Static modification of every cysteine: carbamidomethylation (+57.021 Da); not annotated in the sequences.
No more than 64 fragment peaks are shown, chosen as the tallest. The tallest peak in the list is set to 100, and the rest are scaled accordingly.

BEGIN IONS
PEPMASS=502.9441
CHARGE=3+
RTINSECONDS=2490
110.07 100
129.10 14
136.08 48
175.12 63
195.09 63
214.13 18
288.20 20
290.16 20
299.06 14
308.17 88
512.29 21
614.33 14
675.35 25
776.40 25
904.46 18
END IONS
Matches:
* HGIPVVQTYSLHR 99%
Elemental formula: C68H107N21O18
Monoisotopic mass: 1505.8103 Da
Share of listed intensity explained: 86%
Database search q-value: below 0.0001
Neutral mass: 1505.810 Da
Residues whose order the peaks leave open: H1-G2, P4-V6, S10-H12
Annotation:
imm(H): 110.07
imm(Y): 136.08
y(1): 175.12
b(2): 195.09
b(3)-H2O: 290.16
b(3): 308.17
y(4): 512.29
y(5): 675.35
y(6): 776.40
y(7): 904.46

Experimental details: The sample analysed here came from Microbacterium sp. LEw-1055. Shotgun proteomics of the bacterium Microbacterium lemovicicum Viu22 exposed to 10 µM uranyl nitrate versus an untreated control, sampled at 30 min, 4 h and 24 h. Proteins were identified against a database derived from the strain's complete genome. The sample: strain: Viu22. Enzymatic digestion was performed using trypsin. Source instrument: Q Exactive HF.